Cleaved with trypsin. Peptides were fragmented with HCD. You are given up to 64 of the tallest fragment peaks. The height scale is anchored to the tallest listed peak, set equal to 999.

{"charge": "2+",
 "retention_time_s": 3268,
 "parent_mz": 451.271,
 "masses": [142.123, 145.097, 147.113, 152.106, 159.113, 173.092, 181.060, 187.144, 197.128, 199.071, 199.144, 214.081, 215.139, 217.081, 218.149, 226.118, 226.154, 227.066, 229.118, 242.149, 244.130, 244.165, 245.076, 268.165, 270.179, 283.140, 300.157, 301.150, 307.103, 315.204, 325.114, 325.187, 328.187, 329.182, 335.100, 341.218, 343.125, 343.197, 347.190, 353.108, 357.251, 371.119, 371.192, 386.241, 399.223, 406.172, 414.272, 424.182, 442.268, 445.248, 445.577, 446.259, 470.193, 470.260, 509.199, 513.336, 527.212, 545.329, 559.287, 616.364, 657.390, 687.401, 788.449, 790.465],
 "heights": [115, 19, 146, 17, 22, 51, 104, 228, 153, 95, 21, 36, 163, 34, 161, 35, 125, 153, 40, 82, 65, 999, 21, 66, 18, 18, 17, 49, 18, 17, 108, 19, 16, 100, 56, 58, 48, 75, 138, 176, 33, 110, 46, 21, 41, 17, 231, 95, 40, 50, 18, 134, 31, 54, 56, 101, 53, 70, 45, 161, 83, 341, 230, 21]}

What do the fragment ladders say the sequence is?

Taking the precursor at m/z 451.271 with its charge of 2+, we get a neutral mass of 900.527 Da.

We read the y series from the C-terminus, starting from water plus a proton (19.018):
y1 147.113: +128.095 = K
y2 218.149: +71.036 = A
y3 347.190: +129.041 = E
y4 446.259: +99.069 = V
y5 545.329: +99.070 = V
y6 616.364: +71.035 = A
y7 687.401: +71.037 = A
y8 788.449: +101.048 = T
Step from the final y ion to the whole peptide (MH+): 113.09 = L/I

So the match is ITAAVVEAK, and its mass works out to 900.528 Da. These steps cannot tell L from I.

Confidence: secure
Fragment matches:
- 147.113: y1
- 218.149: y2
- 347.190: y3
- 446.259: y4
- 545.329: y5
- 616.364: y6
- 687.401: y7
- 788.449: y8
- 215.139: b2
- 329.182: y3-H2O
- 197.128: b2-H2O
- 268.165: b3-H2O
- 187.144: a2
- 442.268: precursor-H2O^2+
- 226.118: int TAA-H2O
- 242.149: int AAV
- 244.130: int TAA
- 270.179: int AVV
- 300.157: int VEA
- 328.187: int VVE
- 341.218: int AAVV
- 343.197: int TAAV
- 399.223: int AVVE